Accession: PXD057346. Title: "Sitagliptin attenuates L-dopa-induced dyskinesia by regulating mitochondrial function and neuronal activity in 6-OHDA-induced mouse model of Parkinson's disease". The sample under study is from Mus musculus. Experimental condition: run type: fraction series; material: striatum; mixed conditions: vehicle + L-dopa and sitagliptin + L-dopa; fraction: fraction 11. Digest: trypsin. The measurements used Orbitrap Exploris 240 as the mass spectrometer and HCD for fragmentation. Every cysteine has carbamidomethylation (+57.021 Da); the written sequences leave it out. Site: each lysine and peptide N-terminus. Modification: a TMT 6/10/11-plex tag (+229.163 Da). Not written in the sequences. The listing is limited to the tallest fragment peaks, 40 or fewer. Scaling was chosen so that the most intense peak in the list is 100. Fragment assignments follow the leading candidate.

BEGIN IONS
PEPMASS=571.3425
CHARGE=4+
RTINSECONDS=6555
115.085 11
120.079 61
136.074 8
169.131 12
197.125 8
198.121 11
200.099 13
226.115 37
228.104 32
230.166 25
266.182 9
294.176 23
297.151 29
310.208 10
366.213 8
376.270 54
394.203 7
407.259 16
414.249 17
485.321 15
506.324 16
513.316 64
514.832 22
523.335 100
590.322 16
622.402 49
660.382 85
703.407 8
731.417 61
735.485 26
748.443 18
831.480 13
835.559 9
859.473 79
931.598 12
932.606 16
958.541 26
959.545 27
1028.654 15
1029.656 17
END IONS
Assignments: 376.270 (y1); 523.335 (y2); 622.402 (y3); 735.485 (y4); 931.598 (y6); 1028.654 (y7); 514.832 (y7 2+); 414.249 (b2); 513.316 (b3); 660.382 (b4); 731.417 (b5); 859.473 (b6); 958.541 (b7); 485.321 (a3); 831.480 (a6); 169.131 (int(VP-CO)); 197.125 (int(VP)); 198.121 (int(PQ-CO)); 200.099 (int(AQ)); 226.115 (int(PQ)); 294.176 (int(PPV)); 297.151 (int(PQA)); 310.208 (int(PVL)); 394.203 (int(PQAP)); 407.259 (int(PPVL)); 506.324 (int(PPVLV)); 590.322 (int(PQAPPV)); 120.079 (imm. F); 230.166 (tag ion); 959.545 (b7 M+1); 1029.656 (y7 M+1)
Putative peptide: PSVFAQVPQAPPVLVFK
Probability correct: 99%
PTMs: only the fixed ones
Precursor error: -8.5 ppm
Intensity explained: 89%
Cleavages seen: 12 of 16
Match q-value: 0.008
Measured neutral mass: 2281.341 Da
Order not shown by the fragments: P1-S2, P8-A10, P12-V13